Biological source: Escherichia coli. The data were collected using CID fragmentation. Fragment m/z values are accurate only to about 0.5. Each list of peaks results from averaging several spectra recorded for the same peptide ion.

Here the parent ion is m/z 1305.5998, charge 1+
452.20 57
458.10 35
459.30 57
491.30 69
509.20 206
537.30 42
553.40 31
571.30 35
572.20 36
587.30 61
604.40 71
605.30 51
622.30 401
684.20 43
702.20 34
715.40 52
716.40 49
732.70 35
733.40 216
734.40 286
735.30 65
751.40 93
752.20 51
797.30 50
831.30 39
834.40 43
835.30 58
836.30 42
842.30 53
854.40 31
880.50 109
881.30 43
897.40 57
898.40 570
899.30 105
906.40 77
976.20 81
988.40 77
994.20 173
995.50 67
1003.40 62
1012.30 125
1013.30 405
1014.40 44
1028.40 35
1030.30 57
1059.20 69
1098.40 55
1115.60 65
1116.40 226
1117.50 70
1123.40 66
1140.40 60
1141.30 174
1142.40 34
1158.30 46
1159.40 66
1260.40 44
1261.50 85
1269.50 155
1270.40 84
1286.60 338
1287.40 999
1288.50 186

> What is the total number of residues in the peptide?
Residue count: 11.

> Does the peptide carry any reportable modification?
Nope.

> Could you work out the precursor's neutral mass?
1304.593 Da = 1 × (m/z − 1.00728).

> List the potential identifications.
YEDFELGGTFK
Confidence: confident

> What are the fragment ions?
509.20  y5
622.30  y6
733.40  y7-H2O
734.40  y7-NH3
735.30  y7-NH3 13C
751.40  y7
898.40  y8
899.30  y8 13C
1012.30  b9
1013.30  y9
1014.40  y9 13C
1141.30  b10-H2O
1142.40  b10-H2O 13C
1287.40  p-H2O

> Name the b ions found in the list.
b9.

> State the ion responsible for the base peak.
The ion p-H2O accounts for m/z 1287.40: the whole peptide after loss of water.

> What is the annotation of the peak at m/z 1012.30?
The ion b9 accounts for m/z 1012.30: the first 9 residues (YEDFELGGT), charge 1+.